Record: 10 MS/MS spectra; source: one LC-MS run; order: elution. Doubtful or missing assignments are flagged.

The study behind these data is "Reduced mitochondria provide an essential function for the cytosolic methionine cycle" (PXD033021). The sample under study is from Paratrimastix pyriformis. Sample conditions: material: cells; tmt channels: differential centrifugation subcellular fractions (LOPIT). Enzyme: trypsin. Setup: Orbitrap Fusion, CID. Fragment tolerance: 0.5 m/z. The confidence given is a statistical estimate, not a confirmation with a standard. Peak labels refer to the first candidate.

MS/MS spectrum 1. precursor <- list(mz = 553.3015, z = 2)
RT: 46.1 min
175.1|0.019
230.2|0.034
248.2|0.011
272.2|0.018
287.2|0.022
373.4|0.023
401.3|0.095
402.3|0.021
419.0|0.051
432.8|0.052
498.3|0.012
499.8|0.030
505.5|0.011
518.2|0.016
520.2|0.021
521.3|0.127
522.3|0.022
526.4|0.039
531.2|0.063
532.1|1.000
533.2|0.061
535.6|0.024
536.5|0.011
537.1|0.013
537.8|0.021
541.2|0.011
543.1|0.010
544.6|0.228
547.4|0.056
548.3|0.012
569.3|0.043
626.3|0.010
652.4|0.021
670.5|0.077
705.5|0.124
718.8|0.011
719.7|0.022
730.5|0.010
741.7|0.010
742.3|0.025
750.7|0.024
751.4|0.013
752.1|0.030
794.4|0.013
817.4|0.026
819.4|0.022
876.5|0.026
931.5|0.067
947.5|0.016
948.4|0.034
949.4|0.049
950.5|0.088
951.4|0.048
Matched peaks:
y6: 705.5
y7 +N: 819.4
b1 +[+229.1629]-G: 287.2
b2 +N: 401.3
b4 +PA: 569.3
b5 +T: 670.5
b6 +F: 817.4
b7 +N: 931.5
y4-NH3: 520.2
b5-H2O: 652.4
a2: 373.4
prec-H2O++: 544.6
b2 M+1: 402.3
Peptide candidates:
1. [+229.1629]-GNPATFNR [probable, 95%]
Molecular formula: C45[13C]4H77N14[15N]O14
Calculated monoisotopic mass: 1104.5879 Da
Intensity explained: 27%
Source protein: Uncharacterized protein (PAPYR_4855, A0ABQ8UMS7)
Residues: 218-225
Protein's organism: Paratrimastix pyriformis

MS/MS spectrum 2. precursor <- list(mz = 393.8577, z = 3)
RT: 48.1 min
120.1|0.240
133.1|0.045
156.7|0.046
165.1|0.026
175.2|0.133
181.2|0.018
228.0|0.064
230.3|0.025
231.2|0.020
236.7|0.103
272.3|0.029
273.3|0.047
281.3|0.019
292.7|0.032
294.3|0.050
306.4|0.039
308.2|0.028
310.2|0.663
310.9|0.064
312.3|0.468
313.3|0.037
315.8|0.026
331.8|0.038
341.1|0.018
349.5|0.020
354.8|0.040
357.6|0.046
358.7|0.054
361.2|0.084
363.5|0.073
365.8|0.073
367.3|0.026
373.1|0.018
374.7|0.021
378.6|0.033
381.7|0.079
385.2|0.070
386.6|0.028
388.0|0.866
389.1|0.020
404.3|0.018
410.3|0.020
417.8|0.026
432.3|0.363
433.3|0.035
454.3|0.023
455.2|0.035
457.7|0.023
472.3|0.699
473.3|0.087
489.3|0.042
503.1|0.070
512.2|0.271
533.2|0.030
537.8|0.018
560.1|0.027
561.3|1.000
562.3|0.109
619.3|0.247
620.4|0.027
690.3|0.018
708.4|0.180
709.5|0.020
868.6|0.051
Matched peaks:
y1 +R: 175.2
y2 +H: 312.3
y3 +C[+57.0215]: 472.3
y3++: 236.7
y4 +M[+15.9949]: 619.3
y4++: 310.2
b1 +[+229.1629]-M: 361.2
b3 +SI: 561.3
b4 +M[+15.9949]: 708.4
b4++: 354.8
b5 +C[+57.0215]: 868.6
y3-H2O: 454.3
y3-NH3: 455.2
prec-H2O+++: 388.0
y3 M+1: 473.3
b3 M+1: 562.3
y4 M+1: 620.4
b4 M+1: 709.5
Peptide candidates:
1. [+229.1629]-MSIM[+15.9949]C[+57.0215]HR [uncertain, 55%]
2. something else [uncertain, 45%]

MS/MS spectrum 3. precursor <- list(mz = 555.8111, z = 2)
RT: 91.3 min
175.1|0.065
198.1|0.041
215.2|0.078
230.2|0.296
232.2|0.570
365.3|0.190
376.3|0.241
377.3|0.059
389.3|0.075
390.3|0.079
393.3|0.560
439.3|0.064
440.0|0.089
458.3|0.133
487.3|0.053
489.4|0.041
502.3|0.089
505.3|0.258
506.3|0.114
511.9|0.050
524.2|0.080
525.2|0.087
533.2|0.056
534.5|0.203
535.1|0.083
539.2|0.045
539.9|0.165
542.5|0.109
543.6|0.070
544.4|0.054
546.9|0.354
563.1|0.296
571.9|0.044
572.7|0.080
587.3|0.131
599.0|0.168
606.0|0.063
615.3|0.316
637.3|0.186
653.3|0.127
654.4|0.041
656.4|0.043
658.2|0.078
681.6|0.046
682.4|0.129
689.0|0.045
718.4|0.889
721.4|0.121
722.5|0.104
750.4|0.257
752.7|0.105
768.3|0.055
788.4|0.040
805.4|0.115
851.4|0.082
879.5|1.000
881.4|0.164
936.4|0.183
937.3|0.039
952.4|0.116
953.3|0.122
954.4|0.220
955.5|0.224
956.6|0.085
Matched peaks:
y1 +R: 175.1
y2 +G: 232.2
y6: 718.4
b1 +[+229.1629]-Y: 393.3
b3 +PF: 637.3
b4 +L: 750.4
b5 +E: 879.5
b6 +G: 936.4
a1: 365.3
a5: 851.4
prec-H2O++: 546.9
b6 M+1: 937.3
Peptide candidates:
1. [+229.1629]-YPFLEGR [uncertain, 60%]
2. something else [uncertain, 40%]

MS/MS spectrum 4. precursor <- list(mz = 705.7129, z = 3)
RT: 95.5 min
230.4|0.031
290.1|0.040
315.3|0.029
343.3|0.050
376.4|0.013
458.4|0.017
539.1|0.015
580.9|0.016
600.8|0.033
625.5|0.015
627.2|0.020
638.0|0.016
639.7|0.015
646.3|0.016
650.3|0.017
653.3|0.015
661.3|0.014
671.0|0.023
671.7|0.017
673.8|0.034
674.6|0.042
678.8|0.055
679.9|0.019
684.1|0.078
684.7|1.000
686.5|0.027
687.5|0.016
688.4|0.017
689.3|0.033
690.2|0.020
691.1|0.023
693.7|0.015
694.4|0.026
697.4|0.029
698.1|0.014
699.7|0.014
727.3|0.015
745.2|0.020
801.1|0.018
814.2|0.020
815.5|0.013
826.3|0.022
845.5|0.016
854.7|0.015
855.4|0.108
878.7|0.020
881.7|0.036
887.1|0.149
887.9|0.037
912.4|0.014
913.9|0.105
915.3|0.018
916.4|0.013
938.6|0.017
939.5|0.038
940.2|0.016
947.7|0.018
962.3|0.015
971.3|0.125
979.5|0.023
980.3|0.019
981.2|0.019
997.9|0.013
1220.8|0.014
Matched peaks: no assignments
Peptide candidates: no confident match

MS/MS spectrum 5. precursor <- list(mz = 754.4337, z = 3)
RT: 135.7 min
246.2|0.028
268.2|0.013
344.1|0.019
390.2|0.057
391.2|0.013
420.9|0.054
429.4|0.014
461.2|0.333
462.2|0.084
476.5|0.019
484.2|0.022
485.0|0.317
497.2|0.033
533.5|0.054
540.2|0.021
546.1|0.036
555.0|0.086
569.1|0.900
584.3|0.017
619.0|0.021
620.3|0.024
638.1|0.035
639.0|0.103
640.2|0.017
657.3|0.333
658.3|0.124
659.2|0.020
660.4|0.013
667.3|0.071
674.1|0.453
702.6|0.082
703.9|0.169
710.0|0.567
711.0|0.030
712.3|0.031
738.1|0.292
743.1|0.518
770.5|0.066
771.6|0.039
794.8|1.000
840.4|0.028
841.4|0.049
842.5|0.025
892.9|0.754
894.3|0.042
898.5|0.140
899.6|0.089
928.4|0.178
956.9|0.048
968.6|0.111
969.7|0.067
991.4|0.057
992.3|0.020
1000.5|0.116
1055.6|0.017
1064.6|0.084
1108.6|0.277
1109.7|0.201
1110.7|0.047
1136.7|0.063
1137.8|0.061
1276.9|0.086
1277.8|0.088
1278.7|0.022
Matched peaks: no assignments
Peptide candidates: no confident match

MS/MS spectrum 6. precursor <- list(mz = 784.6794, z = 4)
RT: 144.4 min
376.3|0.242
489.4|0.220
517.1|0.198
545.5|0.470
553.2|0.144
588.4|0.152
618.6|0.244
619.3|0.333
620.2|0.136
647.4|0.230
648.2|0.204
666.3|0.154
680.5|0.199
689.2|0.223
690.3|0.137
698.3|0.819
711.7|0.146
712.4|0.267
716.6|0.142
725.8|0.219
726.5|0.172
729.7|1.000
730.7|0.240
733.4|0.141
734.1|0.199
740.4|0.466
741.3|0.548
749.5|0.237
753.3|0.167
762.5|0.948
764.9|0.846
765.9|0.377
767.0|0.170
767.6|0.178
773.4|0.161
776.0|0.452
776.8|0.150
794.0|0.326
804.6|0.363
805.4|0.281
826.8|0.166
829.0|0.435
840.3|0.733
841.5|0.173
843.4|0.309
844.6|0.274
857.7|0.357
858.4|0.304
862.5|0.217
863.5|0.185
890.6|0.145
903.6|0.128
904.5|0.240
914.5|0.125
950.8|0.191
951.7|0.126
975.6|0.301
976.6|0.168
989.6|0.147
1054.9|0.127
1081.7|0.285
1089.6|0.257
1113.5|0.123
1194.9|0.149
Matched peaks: no assignments
Peptide candidates: none found

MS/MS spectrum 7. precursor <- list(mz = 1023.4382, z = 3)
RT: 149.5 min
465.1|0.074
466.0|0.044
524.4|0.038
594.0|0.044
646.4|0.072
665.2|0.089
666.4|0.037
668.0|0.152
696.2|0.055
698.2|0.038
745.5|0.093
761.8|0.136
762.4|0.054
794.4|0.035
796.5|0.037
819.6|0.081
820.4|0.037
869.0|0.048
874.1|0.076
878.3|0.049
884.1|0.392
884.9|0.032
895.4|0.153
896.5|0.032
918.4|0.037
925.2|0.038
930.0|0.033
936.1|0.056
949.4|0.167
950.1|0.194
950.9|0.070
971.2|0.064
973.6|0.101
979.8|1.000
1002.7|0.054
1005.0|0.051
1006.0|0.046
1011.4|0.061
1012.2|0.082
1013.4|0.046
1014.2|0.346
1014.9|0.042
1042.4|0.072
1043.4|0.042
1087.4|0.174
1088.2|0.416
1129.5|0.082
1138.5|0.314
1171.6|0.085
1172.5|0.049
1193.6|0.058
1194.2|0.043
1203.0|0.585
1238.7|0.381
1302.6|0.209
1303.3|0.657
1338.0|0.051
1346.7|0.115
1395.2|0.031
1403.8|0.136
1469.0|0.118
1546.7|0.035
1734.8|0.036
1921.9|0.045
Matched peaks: no assignments
Peptide candidates: no confident match

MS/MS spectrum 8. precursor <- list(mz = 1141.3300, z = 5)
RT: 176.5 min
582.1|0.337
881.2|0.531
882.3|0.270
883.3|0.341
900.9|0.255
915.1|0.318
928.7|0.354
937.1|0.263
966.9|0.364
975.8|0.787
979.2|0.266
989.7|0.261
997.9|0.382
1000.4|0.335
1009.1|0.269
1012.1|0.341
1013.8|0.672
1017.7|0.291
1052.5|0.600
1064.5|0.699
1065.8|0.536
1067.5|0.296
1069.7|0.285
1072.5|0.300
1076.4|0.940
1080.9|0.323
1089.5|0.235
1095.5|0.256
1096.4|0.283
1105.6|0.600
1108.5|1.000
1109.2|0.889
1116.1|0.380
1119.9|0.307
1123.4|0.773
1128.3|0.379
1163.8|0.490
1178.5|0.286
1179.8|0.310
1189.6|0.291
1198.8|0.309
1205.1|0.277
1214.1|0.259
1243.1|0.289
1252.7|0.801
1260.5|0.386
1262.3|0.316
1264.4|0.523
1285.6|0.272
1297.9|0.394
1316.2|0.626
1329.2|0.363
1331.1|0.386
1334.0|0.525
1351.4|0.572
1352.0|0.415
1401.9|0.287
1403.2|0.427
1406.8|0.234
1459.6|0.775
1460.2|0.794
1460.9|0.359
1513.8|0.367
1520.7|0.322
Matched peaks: no assignments
Peptide candidates: no confident match

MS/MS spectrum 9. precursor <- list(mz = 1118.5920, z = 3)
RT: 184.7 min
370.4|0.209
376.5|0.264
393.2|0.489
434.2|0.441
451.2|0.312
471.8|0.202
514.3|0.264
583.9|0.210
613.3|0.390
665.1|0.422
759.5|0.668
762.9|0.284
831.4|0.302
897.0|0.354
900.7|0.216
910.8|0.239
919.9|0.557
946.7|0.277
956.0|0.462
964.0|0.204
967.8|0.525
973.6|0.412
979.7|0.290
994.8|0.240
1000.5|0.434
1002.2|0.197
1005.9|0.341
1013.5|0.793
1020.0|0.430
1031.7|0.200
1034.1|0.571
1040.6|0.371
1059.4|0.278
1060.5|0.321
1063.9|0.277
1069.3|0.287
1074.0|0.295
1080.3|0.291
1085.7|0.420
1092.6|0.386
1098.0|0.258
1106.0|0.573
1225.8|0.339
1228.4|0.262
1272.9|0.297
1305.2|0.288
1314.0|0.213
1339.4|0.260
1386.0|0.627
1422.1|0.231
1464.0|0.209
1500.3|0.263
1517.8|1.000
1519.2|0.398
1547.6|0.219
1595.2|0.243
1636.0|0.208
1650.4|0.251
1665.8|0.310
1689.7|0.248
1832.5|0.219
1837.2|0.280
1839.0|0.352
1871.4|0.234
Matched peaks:
y1 +K[+229.1629]: 376.5
y12: 1517.8
y12++: 759.5
y15++ +DFF: 964.0
b6: 900.7
b7 +L: 1013.5
b9 +VL: 1225.8
b13: 1689.7
b15++ +FP: 967.8
b21++: 1272.9
Peptide candidates:
1. [+229.1629]-INDEQALVLTTDFFPPIVDDAETFGK[+229.1629] [uncertain, 60%]
2. something else [uncertain, 40%]

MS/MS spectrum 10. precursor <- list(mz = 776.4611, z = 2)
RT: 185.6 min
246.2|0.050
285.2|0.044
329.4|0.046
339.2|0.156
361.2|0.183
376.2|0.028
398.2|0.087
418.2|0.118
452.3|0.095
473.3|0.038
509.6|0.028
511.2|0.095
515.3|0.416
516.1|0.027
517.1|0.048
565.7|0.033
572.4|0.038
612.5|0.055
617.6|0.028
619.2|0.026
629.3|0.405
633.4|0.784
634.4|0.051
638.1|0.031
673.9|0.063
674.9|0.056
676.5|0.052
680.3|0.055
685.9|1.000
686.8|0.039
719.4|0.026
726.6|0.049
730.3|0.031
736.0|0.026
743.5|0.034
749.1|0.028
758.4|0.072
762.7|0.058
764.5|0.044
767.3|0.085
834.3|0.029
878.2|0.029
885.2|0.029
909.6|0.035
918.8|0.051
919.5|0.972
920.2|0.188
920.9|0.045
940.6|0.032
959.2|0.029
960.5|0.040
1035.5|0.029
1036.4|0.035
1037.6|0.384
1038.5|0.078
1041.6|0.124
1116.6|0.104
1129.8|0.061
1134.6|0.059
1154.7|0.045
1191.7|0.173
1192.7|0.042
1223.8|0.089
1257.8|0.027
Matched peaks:
y5: 633.4
y8 +PPL: 940.6
y9 +P: 1037.6
y10 +W: 1223.8
b1 +[+229.1629]-V: 329.4
b2 +W: 515.3
b3 +P: 612.5
b6 +PPL: 919.5
b8 +PL: 1129.8
b9 +Q: 1257.8
prec-H2O++: 767.3
b2 M+1: 516.1
y5 M+1: 634.4
y9 M+1: 1038.5
Peptide candidates:
1. [+229.1629]-VWPPPLPLQLY [probable, 85%]
2. something else [outside chance, 15%]
Molecular formula: C76[13C]4H119N14[15N]O16
Calculated monoisotopic mass: 1550.9064 Da
Intensity explained: 42%
Source protein: Autophagy-related protein 2 (PAPYR_332, A0ABQ8UVF6)
Residues: 2962-2972
Protein's organism: Paratrimastix pyriformis